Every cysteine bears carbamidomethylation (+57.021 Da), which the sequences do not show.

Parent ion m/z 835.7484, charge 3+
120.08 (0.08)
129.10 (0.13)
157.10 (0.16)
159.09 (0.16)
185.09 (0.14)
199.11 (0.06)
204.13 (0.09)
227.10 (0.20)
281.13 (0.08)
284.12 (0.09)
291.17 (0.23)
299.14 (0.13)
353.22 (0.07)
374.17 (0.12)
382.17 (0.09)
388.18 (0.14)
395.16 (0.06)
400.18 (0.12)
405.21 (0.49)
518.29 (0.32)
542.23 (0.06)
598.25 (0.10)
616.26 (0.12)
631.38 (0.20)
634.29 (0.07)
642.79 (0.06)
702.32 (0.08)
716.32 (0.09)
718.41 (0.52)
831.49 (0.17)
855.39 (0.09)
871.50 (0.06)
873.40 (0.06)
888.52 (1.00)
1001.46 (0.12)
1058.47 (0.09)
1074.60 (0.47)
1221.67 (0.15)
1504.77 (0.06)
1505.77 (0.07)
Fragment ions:
y2 +GK: 204.13
y3 +S: 291.17
y4 +N: 405.21
y5 +I: 518.29
y6 +L: 631.38
y7 +S: 718.41
y8 +L: 831.49
y9 +G: 888.52
y10 +W: 1074.60
y11 +F: 1221.67
y14 +GPE: 1504.77
b2 +PS: 185.09
b3 +N: 299.14
b4 +T: 400.18
b6 +SE: 616.26
b8 +KE: 873.40
b9 +Q: 1001.46
b12^2 +GPE: 642.79
b13^2 +F: 716.32
y1-18: 129.10
y4-17: 388.18
b3-18: 281.13
b4-18: 382.17
b6-18: 598.25
b8-18: 855.39
a2: 157.10
int. PE-28: 199.11
int. PE: 227.10
int. GPE: 284.12
int. PEF: 374.17
immonium F: 120.08
immonium W: 159.09
y14 M+1: 1505.77
Candidates:
* PSNTSEKEQGPEFWGLSLINSGK [0.99]
Formula: C110H169N29O38 | Calculated mass: 2504.2183 Da | Matched intensity: 92% | Bond coverage: 16 of 22 | Source protein: Zinc finger and SCAN domain-containing protein 20 (ZSCAN20, P17040) | Position in protein: 262-284 | Order not shown by the fragments: P1-S2, S5-E6, K7-E8, G10-E12, G22-K23

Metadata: The sample originates from Homo sapiens. Protein cleavage by trypsin. Precursors were fragmented using HCD.